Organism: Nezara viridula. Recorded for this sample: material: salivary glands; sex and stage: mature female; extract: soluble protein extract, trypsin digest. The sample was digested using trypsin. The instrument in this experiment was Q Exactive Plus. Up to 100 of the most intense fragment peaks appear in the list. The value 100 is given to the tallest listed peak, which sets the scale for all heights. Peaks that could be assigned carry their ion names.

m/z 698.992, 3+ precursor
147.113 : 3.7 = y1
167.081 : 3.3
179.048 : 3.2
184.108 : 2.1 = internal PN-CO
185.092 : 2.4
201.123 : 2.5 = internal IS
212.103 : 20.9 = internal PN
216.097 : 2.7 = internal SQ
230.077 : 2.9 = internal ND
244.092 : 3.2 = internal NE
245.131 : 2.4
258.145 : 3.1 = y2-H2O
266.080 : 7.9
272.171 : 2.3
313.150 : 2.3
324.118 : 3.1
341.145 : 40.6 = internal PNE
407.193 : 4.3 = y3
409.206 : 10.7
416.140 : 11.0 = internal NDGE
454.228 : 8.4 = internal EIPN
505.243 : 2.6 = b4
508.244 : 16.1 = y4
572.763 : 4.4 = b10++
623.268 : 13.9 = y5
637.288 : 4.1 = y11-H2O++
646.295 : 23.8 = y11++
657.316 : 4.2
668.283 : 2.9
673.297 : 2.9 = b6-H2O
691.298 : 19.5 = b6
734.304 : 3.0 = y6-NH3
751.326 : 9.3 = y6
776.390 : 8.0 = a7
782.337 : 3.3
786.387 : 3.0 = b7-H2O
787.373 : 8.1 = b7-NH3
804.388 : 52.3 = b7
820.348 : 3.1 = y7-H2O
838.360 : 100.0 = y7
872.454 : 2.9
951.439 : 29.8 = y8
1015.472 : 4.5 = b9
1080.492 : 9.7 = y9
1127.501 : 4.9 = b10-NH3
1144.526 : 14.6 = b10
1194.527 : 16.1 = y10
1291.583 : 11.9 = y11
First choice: FKNDGEIPNEISQDTMEK
ID confidence: 99%
PTMs: none | Formula: C88H139N23O34S | Theoretical neutral mass: 2093.9575 Da | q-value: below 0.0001 | Source protein: Uncharacterized protein (NEZAVI_LOCUS14732, A0A9P0HRL0) | Position in protein: 71-88 | Observed mass: 2093.954 Da | Stretches of unproven order: F1-D4, G5-E6, M16-E17